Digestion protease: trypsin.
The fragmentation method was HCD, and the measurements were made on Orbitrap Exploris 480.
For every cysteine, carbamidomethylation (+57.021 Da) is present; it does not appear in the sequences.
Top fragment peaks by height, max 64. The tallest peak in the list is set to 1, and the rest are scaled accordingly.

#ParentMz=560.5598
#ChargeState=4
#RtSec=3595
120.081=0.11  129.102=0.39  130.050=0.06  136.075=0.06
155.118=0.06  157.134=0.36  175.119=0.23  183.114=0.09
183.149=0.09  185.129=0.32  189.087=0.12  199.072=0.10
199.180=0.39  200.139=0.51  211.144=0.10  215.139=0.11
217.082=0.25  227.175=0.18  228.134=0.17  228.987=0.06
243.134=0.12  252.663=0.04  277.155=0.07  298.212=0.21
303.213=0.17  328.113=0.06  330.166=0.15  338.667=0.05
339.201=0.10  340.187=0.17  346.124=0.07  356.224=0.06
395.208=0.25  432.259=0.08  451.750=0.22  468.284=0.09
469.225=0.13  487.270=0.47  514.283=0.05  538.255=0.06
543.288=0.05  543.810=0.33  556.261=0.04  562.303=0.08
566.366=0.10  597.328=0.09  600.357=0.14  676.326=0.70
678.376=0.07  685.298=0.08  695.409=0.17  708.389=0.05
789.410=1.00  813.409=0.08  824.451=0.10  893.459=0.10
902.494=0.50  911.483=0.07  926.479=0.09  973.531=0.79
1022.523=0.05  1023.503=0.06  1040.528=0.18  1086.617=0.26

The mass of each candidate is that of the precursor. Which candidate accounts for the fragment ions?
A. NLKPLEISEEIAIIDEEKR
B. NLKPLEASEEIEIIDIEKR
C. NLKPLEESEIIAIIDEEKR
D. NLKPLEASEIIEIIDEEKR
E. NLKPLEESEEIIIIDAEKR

C = NLKPLEESEIIAIIDEEKR. Ion matches (b and y): 17 for A, 8 for B, 21 for C, 13 for D and 12 for E.

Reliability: secure
Interpreted peaks: {"175.119": "y1", "303.213": "y2", "432.259": "y3", "676.326": "y5", "338.667": "y5^2+", "789.410": "y6", "395.208": "y6^2+", "902.494": "y7", "451.750": "y7^2+", "973.531": "y8", "487.270": "y8^2+", "1086.617": "y9", "543.810": "y9^2+", "600.357": "y10^2+", "708.389": "y12^2+", "228.134": "b2", "566.366": "b5", "695.409": "b6", "824.451": "b7", "911.483": "b8", "1040.528": "b9", "543.288": "y4-18", "339.201": "b3-17", "678.376": "b6-17", "1022.523": "b9-18", "1023.503": "b9-17", "200.139": "a2", "157.134": "int IA-28", "183.149": "int PL-28", "185.129": "int IA", "189.087": "int ES-28", "199.072": "int ES-18", "199.180": "int II-28", "211.144": "int PL", "215.139": "int LE-28", "217.082": "int ES", "227.175": "int II", "243.134": "int LE", "298.212": "int IIA", "328.113": "int EES-18", "330.166": "int SEI", "340.187": "int PLE", "346.124": "int EES", "468.284": "int KPLE", "556.261": "int PLEES"}